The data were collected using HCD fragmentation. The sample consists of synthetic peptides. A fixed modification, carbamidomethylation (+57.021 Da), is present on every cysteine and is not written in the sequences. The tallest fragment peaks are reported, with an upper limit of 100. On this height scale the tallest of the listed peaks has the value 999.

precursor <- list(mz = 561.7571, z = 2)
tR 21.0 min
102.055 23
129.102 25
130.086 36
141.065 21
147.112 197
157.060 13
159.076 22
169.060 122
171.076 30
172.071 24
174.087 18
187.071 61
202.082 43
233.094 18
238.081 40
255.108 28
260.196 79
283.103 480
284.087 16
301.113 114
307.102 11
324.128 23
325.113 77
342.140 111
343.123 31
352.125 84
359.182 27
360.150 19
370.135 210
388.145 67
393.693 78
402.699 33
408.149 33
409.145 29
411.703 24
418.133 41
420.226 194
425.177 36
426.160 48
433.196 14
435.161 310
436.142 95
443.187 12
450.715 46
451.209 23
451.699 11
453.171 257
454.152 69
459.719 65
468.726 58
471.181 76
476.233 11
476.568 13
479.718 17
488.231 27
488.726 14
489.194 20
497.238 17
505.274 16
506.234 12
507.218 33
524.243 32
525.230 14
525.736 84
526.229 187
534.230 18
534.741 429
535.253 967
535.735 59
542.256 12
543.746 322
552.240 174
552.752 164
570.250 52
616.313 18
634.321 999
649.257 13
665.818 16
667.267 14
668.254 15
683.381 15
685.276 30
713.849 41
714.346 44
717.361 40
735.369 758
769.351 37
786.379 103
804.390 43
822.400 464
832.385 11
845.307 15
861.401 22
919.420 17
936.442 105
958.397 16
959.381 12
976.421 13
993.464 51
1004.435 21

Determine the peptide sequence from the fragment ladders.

The precursor's neutral mass is 1121.500 Da, given m/z 561.7571 and charge 2+.

The y series goes from the C-terminus, and its starting value is water plus a proton (19.018):
y1 147.112: +128.094 = K
y2 260.196: +113.084 = L/I
y3 420.226: +160.030 = C(+57.02)
y4 535.253: +115.027 = D
y5 634.321: +99.068 = V
y6 735.369: +101.048 = T
y7 822.400: +87.031 = S
y8 936.442: +114.042 = N
y9 993.464: +57.022 = G
The whole peptide (MH+) lies 129.04 above the last y ion, matching E

With a proton (1.007) as the starting point, the b ladder from the N-terminus reads:
b ion 187.071: +186.064 = a gap, perhaps W, or A + D, or E + G
b ion 301.113: +114.042 = N
b ion 388.145: +87.032 = S
b ion 489.194: +101.049 = T

Matched peptide: EGNSTVDCLK. Calculated mass: 1121.502 Da. The steps do not tell L from I, so the letters chosen there are not shown by the ladders.

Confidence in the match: confident
Explained peaks: 102.06 [a1], 129.10 [y1-H2O], 130.09 [y1-NH3], 147.11 [y1], 159.08 [a2], 169.06 [b2-H2O], 172.07 [internal-GN], 174.09 [internal-NS-CO], 187.07 [b2], 202.08 [internal-NS], 260.20 [y2], 283.10 [b3-H2O], 284.09 [b3-NH3], 301.11 [b3], 359.18 [y6-H2O++], 360.15 [a4], 370.14 [b4-H2O], 388.15 [b4], 402.70 [y7-H2O++], 411.70 [y7++], 420.23 [y3], 459.72 [y8-H2O++], 468.73 [y8++], 471.18 [b5-H2O], 488.23 [y9-H2O++], 488.73 [y9-NH3++], 489.19 [b5], 497.24 [y9++], 535.25 [y4], 552.75 [precursor-H2O++], 570.25 [b6-H2O], 616.31 [y5-H2O], 634.32 [y5], 685.28 [b7-H2O], 717.36 [y6-H2O], 735.37 [y6], 804.39 [y7-H2O], 822.40 [y7], 845.31 [b8-H2O], 919.42 [y8-NH3], 936.44 [y8], 958.40 [b9-H2O], 959.38 [b9-NH3], 993.46 [y9]